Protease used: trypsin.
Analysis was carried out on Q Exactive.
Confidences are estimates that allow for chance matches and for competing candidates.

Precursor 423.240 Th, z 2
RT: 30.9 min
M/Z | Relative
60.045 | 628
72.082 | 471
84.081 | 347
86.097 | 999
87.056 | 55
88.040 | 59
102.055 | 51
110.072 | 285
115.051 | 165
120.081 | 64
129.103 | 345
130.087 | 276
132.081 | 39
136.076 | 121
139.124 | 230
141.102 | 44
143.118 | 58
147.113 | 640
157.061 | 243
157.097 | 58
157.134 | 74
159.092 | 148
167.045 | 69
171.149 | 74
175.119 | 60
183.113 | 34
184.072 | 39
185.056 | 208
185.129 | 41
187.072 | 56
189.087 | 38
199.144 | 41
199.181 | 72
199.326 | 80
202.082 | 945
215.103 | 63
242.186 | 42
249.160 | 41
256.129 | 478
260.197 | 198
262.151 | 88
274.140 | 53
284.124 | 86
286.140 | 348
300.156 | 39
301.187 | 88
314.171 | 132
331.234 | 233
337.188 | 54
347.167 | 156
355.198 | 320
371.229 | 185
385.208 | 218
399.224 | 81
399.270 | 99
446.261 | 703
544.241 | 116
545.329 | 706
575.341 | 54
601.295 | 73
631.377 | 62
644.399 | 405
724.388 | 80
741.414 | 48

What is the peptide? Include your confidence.
SNVVDAIK (almost certain, 99%)

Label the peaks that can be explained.
147.113: y1, 260.197: y2, 331.234: y3, 446.261: y4, 545.329: y5, 644.399: y6, 202.082: b2, 129.103: y1-H2O, 130.087: y1-NH3, 242.186: y2-H2O, 741.414: y7-NH3, 184.072: b2-H2O, 185.056: b2-NH3, 284.124: b3-NH3, 60.045: a1, 157.134: int AI-CO, 171.149: int VV-CO, 185.129: int AI, 187.072: int DA, 199.144: int VV, 215.103: int VD, 286.140: int VDA, 300.156: int DAI, 314.171: int VVD, 385.208: int VVDA, 399.224: int VDAI, 72.082: V immonium, 84.081: K-NH3 immonium, 86.097: L/I immonium, 87.056: N immonium, 88.040: D immonium

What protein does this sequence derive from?
Chromosome partition protein Smc (smc, A0A0B7GWL8, Treponema phagedenis), residues 38 to 45 (shared; other genes: 1).